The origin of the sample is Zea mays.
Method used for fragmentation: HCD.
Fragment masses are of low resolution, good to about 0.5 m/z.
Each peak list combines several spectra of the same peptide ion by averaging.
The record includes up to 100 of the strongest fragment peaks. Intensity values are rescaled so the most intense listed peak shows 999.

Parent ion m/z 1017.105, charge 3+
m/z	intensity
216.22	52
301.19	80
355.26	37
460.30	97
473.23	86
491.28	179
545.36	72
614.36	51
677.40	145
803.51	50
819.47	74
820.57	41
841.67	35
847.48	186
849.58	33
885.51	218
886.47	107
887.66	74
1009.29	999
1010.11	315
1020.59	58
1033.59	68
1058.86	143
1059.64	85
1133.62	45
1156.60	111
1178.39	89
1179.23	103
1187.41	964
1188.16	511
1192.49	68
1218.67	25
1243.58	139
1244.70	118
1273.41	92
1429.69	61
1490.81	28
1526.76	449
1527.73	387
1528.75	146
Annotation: 885.51 y7, 1156.60 y10, 1243.58 y11, 1429.69 y12, 1526.76 y13, 1009.29 y17^2, 1058.86 y18^2, 1187.41 y20^2, 1273.41 y22^2, 677.40 b6, 1033.59 b9, 1178.39 y20-18^2, 545.36 b5-17, 886.47 y7 isotope, 1527.73 y13 isotope
Call: FGWNGDPC[Carbamidomethyl]VPQQHPWSGVDC[Carbamidomethyl]QFDSTK [0.90]
Modifications: carbamidomethylation on C8 and carbamidomethylation on C20; Molecular formula: C134H185N37O42S2; Calculated mass: 3048.2919 Da; Intensity explained: 61%; Stretches of unproven order: F1-N4, G5-D6, P7-C8, P10-H13, G17-D19, C20-K26